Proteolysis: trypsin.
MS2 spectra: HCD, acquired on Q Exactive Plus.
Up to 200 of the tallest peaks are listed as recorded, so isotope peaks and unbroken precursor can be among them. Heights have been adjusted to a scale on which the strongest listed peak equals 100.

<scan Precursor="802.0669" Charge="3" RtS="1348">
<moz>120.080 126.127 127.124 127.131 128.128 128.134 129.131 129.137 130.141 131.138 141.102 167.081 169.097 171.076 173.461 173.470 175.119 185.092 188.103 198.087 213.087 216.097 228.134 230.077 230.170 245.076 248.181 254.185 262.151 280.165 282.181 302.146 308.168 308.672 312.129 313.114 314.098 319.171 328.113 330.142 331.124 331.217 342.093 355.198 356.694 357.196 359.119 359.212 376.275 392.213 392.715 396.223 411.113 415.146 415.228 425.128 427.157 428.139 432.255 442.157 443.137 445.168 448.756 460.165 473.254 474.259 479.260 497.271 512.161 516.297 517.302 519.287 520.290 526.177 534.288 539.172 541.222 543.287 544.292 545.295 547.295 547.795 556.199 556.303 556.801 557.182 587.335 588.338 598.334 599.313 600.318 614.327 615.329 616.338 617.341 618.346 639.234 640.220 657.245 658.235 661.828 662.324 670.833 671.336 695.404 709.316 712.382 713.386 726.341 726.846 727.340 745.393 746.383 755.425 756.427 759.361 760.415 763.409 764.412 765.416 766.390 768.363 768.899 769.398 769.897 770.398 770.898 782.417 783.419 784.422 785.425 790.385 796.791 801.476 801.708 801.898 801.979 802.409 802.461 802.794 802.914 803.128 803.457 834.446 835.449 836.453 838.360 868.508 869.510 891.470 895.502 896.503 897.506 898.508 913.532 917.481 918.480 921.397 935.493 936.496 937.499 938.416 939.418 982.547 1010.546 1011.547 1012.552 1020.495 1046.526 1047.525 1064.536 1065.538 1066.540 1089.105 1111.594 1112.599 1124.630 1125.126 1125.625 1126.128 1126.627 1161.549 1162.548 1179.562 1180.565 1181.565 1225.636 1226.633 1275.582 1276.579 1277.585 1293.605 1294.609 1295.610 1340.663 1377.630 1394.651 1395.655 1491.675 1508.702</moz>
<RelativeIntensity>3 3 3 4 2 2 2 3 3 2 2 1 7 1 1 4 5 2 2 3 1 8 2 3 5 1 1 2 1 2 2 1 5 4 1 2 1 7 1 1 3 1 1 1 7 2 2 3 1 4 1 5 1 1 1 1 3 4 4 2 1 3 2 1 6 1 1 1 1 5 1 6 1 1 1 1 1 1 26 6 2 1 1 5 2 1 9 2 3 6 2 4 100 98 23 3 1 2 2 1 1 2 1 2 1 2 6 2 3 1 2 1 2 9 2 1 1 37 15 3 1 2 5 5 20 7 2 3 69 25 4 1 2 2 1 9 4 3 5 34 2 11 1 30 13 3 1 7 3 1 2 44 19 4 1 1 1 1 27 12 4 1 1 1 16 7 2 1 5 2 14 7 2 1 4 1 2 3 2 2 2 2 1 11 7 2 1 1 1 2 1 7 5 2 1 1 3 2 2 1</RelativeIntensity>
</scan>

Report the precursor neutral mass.
2403.179 Da [(m/z − 1.00728) × 3].

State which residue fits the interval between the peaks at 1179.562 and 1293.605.
Gap 114.043: asparagine (N), residue mass 114.043.

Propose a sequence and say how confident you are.
[+229.1629]-ENAAPAINTNDETAFPSLGSR (0.99)

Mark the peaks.
120.080	imm. F
126.127	reporter
127.124	reporter
127.131	reporter
128.128	reporter
128.134	reporter
129.131	reporter
129.137	reporter
130.141	reporter
131.138	reporter
141.102	internal-AP-CO
167.081	internal-PS-H2O
169.097	internal-AP
175.119	y1
185.092	internal-PS
188.103	internal-NT-CO
198.087	internal-NT-H2O
216.097	internal-NT
228.134	internal-IN
230.077	internal-ND
230.170	cleaved tag
245.076	internal-DE
262.151	y2
282.181	internal-PAI
302.146	y3-NH3
312.129	internal-NTN-H2O
313.114	internal-TND-H2O
319.171	y3
330.142	internal-NTN
331.124	internal-TND
331.217	a1
355.198	internal-PSLG
359.119	internal-NDE
359.212	b1
396.223	internal-PAIN
415.228	y4-NH3
432.255	y4
445.168	internal-NTND
460.165	internal-TNDE
473.254	b2
474.259	b2 iso1
497.271	internal-PAINT
516.297	a3
517.302	a3 iso1
519.287	y5
520.290	y5 iso1
544.292	b3
545.295	b3 iso1
587.335	a4
588.338	a4 iso1
598.334	y6-H2O
599.313	y6-NH3
600.318	y6-NH3 iso1
615.329	b4
712.382	b5
713.386	b5 iso1
745.393	y7-H2O
746.383	y7-NH3
755.425	a6
756.427	a6 iso1
763.409	y7
764.412	y7 iso1
765.416	y7 iso2
766.390	b6-NH3
783.419	b6
784.422	b6 iso1
785.425	b6 iso2
834.446	y8
835.449	y8 iso1
836.453	y8 iso2
868.508	a7
869.510	a7 iso1
896.503	b7
897.506	b7 iso1
898.508	b7 iso2
917.481	y9-H2O
918.480	y9-H2O iso1
935.493	y9
936.496	y9 iso1
937.499	y9 iso2
982.547	a8
1010.546	b8
1011.547	b8 iso1
1012.552	b8 iso2
1046.526	y10-H2O
1047.525	y10-H2O iso1
1064.536	y10
1065.538	y10 iso1
1066.540	y10 iso2
1111.594	b9
1112.599	b9 iso1
1161.549	y11-H2O
1162.548	y11-H2O iso1
1179.562	y11
1180.565	y11 iso1
1181.565	y11 iso2
1225.636	b10
1226.633	b10 iso1
1276.579	y12-NH3
1277.585	y12-NH3 iso1
1293.605	y12
1294.609	y12 iso1
1295.610	y12 iso2
1340.663	b11
1377.630	y13-NH3
1394.651	y13
1395.655	y13 iso1
1491.675	y14-NH3
1508.702	y14